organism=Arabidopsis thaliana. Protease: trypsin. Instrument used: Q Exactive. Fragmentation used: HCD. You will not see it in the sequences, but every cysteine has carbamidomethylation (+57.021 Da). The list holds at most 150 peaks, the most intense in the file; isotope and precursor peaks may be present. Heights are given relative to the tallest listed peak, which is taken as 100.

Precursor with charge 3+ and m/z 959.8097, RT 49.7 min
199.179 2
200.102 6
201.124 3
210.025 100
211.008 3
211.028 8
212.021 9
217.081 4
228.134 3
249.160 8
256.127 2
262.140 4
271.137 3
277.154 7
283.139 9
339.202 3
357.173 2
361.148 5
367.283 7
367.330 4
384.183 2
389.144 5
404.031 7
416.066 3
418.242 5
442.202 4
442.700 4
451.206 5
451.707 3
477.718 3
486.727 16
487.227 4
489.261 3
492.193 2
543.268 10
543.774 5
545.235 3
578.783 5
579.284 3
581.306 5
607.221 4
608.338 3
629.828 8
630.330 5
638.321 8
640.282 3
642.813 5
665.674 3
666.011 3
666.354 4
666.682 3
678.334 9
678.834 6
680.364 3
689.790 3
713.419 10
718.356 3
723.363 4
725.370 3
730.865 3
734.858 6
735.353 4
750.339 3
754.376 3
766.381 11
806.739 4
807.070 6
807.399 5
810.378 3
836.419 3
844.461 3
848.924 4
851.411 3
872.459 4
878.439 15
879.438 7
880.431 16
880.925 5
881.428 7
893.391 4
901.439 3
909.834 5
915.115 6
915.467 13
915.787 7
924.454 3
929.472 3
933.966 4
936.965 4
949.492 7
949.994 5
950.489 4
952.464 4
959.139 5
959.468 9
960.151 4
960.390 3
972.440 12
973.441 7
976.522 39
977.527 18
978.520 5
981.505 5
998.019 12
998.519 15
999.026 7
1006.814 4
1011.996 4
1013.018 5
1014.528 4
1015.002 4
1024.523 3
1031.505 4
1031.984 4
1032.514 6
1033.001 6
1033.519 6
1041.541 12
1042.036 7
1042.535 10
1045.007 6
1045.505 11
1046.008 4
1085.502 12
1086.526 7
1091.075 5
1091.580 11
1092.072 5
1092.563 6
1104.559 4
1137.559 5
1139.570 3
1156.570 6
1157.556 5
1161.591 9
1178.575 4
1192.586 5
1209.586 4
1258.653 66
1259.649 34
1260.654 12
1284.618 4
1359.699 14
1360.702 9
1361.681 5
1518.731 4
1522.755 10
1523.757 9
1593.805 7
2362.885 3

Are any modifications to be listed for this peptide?
Yes, list oxidation on M1.

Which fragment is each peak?
- int(TPG), 256.127
- int(AQA), 271.137
- int(PGQ), 283.139
- int(QPI), 339.202
- int(PSTA), 357.173
- int(TPGQ), 384.183
- y4, 418.242
- b9-H2O^2, 442.202
- b9-H2O^2+i, 442.700
- b9^2, 451.206
- b9^2+i, 451.707
- b10-H2O^2, 477.718
- b10^2, 486.727
- b10^2+i, 487.227
- b11^2, 543.268
- b11^2+i, 543.774
- b5, 545.235
- b12^2, 578.783
- b12^2+i, 579.284
- y5, 581.306
- y12^2, 629.828
- y12^2+i, 630.330
- y6, 638.321
- b13^2, 642.813
- b14^2, 678.334
- b14^2+i, 678.834
- y13^2, 680.364
- y7, 766.381
- b16^2, 810.378
- b10, 972.440
- b10+i, 973.441
- y9, 976.522
- y9+i, 977.527
- y20^2, 1024.523
- b12-CH4SO, 1092.563
- y10, 1104.559
- b12, 1156.570
- y11, 1161.591
- y12, 1258.653
- y12+i, 1259.649
- y12+2i, 1260.654
- b13, 1284.618
- y13, 1359.699
- y13+i, 1360.702
- b15, 1518.731
- y14, 1522.755
- y14+i, 1523.757
- y15, 1593.805

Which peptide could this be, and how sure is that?
M(ox)GKPDPSTAALAQAYTPGQPIQGYGVSR 0.99

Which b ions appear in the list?
b5, b9, b10, b11, b12, b13, b14, b15 and b16.

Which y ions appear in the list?
y4, y5, y6, y7, y9, y10, y11, y12, y13, y14, y15 and y20.

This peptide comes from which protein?
NADPH-dependent oxidoreductase 2-alkenal reductase (AER, Q39172), residues 58 to 85; the same sequence is also encoded elsewhere (other genes: 1).

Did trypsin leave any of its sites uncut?
Count: 0.